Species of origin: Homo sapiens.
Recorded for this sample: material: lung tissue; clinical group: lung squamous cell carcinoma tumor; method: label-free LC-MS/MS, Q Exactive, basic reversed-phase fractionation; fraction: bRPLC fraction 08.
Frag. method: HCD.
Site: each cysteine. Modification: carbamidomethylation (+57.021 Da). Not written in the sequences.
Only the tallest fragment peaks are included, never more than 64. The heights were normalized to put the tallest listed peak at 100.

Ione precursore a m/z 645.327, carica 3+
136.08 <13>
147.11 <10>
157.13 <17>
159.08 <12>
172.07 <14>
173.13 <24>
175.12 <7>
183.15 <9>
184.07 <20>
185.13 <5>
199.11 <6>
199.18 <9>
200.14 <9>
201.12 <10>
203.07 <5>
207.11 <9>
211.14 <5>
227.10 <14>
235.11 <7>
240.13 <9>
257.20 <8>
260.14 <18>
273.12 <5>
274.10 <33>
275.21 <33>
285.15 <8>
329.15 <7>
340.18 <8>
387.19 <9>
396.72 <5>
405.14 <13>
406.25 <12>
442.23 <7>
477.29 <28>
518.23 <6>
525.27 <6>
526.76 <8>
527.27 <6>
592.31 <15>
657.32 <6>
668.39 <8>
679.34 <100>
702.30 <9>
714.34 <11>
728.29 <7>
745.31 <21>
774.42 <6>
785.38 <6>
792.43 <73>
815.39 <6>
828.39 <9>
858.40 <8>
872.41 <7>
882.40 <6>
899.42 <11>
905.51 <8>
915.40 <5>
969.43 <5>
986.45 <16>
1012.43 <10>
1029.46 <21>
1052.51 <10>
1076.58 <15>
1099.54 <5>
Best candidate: (+43.01)-SANGDKEIGNIISDAMKK
Conf.: very strong
PTMs: carbamylation on the N-terminus | Elemental formula: C79H136N24O30S | Calculated monoisotopic mass: 1932.9575 Da | Explained intensity: 64% | Backbone bonds with an ion: 10 of 17 | Protein match: 60 kDa heat shock protein, mitochondrial (HSPD1, P10809) | Residues: 175-192 | Observed mass: 1932.959 Da
Labelled peaks:
y6 679.34
y7 792.43
int SDA 274.10
y2 275.21
y4 477.29
int IS-CO 173.13
b7 745.31
b10 1029.46
b2-H2O 184.07
int MK 260.14
y10 1076.58
y5 592.31
int NG 172.07
int SDAM 405.14
y3 406.25
y1 147.11
b10-NH3 1012.43
int IS 201.12
int ISDA 387.19
b8 858.40
y8 905.51
y2-H2O 257.20
int IGN 285.15
b7-NH3 728.29
y7-H2O 774.42
y7++ 396.72
int SD 203.07